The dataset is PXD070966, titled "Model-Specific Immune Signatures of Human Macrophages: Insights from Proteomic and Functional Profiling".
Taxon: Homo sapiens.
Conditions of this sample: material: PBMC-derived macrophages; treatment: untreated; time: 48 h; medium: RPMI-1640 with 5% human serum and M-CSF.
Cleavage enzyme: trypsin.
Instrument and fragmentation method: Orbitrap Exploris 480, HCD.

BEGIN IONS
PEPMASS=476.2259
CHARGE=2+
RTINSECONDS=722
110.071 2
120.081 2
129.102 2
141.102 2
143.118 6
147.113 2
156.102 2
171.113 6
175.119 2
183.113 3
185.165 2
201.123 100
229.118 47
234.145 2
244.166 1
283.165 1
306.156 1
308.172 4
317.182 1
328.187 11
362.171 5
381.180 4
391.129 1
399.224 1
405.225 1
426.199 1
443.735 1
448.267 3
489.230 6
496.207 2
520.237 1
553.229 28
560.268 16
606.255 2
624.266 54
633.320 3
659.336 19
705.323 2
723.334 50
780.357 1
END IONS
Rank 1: DIVAGDM[Oxidation]SK
Match confidence: very strong
Other contenders: none in contention
Mods: oxidation on M7 | Molecular formula: C38H66N10O16S | Monoisotopic mass: 950.4379 Da | Mass error: -0.7 ppm | Share of listed intensity explained: 92% | Cleavages seen: 7 of 8 | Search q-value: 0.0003 | Measured neutral mass: 950.437 Da | Order taken from the database: D1-I2
Peak labels: 129.102 -> y1-H2O; 143.118 -> int. VA-CO; 147.113 -> y1; 171.113 -> int. VA; 201.123 -> a2; 229.118 -> b2; 234.145 -> y2; 317.182 -> y3-CH4SO; 328.187 -> b3; 362.171 -> y7^2; 381.180 -> y3; 391.129 -> int. AGDM[Oxidation]; 399.224 -> b4; 489.230 -> y5-CH4SO; 496.207 -> y4; 553.229 -> y5; 560.268 -> y6-CH4SO; 606.255 -> y6-H2O; 624.266 -> y6; 659.336 -> y7-CH4SO; 705.323 -> y7-H2O; 723.334 -> y7